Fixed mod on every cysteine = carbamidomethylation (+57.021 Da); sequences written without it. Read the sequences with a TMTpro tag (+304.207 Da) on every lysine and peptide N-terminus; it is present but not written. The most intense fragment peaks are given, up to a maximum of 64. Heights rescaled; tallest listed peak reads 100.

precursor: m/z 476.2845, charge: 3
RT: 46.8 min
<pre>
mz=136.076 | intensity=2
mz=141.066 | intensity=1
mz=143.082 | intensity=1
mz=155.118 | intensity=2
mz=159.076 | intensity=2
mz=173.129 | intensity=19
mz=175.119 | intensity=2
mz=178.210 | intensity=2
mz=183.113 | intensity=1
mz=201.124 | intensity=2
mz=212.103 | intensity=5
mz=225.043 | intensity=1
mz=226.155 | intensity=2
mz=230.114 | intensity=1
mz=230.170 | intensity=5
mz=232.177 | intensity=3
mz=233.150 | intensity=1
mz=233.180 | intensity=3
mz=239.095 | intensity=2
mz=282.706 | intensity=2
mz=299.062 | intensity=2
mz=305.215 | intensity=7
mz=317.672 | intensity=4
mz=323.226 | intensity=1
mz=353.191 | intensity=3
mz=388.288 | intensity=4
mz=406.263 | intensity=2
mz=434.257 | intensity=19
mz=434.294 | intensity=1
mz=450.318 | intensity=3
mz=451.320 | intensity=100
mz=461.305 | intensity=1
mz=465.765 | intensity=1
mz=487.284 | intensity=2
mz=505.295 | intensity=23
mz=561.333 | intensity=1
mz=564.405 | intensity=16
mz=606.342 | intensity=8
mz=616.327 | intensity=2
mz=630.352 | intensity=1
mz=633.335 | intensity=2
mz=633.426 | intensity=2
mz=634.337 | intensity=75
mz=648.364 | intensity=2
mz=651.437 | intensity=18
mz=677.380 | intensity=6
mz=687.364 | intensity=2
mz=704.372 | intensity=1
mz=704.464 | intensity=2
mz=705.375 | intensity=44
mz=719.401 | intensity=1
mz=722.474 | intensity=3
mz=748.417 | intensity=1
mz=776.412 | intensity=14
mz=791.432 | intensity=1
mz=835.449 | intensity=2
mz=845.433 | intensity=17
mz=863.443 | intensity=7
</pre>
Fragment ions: AS-H2O internal at 141.07; AA internal at 143.08; AS internal at 159.08; SI-CO internal at 173.13; SI-H2O internal at 183.11; SI internal at 201.12; AAS-H2O internal at 212.10; AAS internal at 230.11; y2²⁺ at 282.71; intact tag at 305.22; a1 at 406.26; b1 at 434.26; y1-NH3 at 434.29; y1 at 451.32; b2-H2O at 487.28; b2 at 505.30; y2 at 564.41; a3 at 606.34; b3-H2O at 616.33; y3-H2O at 633.43; b3 at 634.34; y3 at 651.44; a4 at 677.38; b4-H2O at 687.36; y4-H2O at 704.46; b4 at 705.38; y4 at 722.47; a5 at 748.42; b5 at 776.41; a6 at 835.45; b6-H2O at 845.43; b6 at 863.44
Likeliest peptide: EAEAASIK
Assignment confidence: very strong, 99%
Modified residues: only the fixed ones
Calculated monoisotopic mass: 1425.8324 Da
Error: -0.5 ppm
Explained intensity: 88%
Source protein: Vinculin (Vcl, Q64727)
Taxon: Mus musculus
Order not shown by the fragments: none

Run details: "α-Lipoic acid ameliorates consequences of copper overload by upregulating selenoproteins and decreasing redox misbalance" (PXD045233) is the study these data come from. Source species: Mus musculus. The digestion used trypsin. Fragmented using HCD.